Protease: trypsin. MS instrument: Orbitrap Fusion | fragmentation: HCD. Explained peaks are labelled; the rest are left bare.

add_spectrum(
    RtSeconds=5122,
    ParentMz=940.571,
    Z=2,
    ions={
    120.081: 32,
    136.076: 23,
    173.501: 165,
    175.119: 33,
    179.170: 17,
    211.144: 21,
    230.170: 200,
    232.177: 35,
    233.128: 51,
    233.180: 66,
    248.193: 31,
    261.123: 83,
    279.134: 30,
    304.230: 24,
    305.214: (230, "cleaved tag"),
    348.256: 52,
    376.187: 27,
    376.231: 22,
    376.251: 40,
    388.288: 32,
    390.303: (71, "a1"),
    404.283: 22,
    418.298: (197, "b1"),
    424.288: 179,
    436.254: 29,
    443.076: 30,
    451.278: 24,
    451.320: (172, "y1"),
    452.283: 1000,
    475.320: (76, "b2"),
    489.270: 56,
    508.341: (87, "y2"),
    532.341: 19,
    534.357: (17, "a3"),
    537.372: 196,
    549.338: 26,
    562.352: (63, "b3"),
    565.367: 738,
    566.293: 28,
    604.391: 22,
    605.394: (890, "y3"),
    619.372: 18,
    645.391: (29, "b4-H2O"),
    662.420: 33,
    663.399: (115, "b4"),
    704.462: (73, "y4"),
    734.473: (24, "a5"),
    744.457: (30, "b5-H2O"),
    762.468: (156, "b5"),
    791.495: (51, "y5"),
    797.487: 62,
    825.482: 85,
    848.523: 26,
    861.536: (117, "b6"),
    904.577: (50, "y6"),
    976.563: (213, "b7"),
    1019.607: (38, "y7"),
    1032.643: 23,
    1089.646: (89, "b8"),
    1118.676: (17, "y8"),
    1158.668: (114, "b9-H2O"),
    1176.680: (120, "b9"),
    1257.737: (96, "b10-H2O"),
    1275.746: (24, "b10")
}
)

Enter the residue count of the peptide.
Peptide length = 13 residues.

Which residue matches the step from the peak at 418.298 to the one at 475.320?
Gap: 57.022 | Match: glycine (G) | Residue mass: 57.021

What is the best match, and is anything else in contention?
- [TMTpro]-LGSTVVDLSVPGK[TMTpro] | confident

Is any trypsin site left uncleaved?
None.

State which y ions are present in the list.
y1, y2, y3, y4, y5, y6, y7 and y8.